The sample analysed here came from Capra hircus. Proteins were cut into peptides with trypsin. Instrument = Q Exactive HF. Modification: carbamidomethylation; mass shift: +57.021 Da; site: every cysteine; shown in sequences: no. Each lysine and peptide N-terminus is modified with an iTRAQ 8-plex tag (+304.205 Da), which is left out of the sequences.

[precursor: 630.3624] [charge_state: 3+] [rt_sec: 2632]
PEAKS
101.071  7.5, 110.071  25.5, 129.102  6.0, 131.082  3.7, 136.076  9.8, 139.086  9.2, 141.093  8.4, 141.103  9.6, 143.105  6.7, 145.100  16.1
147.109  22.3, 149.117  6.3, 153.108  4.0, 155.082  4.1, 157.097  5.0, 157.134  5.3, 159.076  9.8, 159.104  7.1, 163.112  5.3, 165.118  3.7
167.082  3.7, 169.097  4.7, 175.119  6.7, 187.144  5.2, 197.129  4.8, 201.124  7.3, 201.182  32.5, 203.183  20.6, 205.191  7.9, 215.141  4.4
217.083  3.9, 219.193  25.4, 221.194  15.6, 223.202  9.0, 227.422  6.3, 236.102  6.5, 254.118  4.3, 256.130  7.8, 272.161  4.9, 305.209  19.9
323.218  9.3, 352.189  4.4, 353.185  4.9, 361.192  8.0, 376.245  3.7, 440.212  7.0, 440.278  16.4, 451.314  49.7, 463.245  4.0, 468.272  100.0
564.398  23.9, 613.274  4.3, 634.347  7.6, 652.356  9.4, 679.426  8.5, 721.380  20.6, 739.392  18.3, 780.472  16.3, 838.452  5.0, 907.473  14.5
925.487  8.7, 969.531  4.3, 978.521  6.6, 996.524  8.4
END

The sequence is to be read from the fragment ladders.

Precursor at m/z 630.3624 and 3+, hence neutral mass 1888.065 Da.

y ions: C-terminus first, starting mass water plus a proton (19.018):
y1 451.314: +432.296 = K(+304.21)
y2 564.398: +113.084 = L/I
y3 679.426: +115.028 = D
y4 780.472: +101.046 = T
Step from the last y ion to MH+: 1108.60 = a gap (residues unknown)

Take a proton (1.007) as the start and read the b series from the N-terminus:
b1 468.272: +467.265 = Y with the terminal +304.21
b3 652.356: +184.084 = a gap, perhaps P + S
b4 739.392: +87.036 = S
b5 838.452: +99.060 = V
b6 925.487: +87.035 = S
b7 996.524: +71.037 = A

Between the cleavages of b 996.524 and y 780.472, by the precursor mass: 113.08 = L/I

Result: Y<gap 184.084>SVSALTDLK, incomplete where a mass is shown. Read L as L or I.

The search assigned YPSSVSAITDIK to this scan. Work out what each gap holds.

The gap of 184.084 is PS, calculated 184.085.
Total: 1888.077 Da calculated, 1888.065 Da from the precursor.

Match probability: 99%
Annotated peaks:
451.31,y1+
564.40,y2+
679.43,y3+
780.47,y4+
468.27,b1+
652.36,b3+
739.39,b4+
838.45,b5+
925.49,b6+
996.52,b7+
634.35,b3-H2O+
721.38,b4-H2O+
907.47,b6-H2O+
978.52,b7-H2O+
440.28,a1+
131.08,int(SA-CO)
159.08,int(SA)
136.08,Imm-Y
305.21,cleaved tag